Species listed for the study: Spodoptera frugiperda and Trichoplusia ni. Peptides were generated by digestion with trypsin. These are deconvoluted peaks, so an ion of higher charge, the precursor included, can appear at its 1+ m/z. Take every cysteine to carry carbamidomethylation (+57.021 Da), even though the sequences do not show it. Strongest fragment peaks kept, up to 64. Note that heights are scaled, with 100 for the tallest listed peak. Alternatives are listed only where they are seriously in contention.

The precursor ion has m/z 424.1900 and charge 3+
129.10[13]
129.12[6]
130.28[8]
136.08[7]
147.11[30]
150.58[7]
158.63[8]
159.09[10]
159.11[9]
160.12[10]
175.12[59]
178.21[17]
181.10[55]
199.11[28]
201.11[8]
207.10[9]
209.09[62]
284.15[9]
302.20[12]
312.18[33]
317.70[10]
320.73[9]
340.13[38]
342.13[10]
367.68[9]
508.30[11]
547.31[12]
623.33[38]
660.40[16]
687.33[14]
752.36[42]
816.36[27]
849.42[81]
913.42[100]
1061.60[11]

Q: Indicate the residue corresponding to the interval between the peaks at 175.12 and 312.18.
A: A residue mass of 137.06, that of histidine (H), matches the observed gap of 137.06.

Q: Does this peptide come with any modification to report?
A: Yes, as follows: oxidation on M7.

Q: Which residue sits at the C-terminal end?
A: Arginine (R).

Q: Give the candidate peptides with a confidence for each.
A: EPMPEDM(ox)LHR
Match probability: 0.99
Close rivals: none close

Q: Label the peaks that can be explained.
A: [(175.12, "y1"), (199.11, "a2"), (209.09, "b2-H2O"), (312.18, "y2"), (340.13, "b3-H2O"), (342.13, "internal PED"), (508.30, "y4-CH4SO"), (623.33, "y5-CH4SO"), (687.33, "y5"), (816.36, "y6"), (849.42, "y7-CH4SO"), (913.42, "y7")]

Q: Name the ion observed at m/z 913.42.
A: That peak, m/z 913.42, is y7: the last 7 residues (PEDMLHR), charge 1+.

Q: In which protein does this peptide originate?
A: Mitochondrial intermediate peptidase (LOC113502054, A0A7E5WEV8, Trichoplusia ni), residues 528 to 537.

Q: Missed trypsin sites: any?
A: Zero missed sites.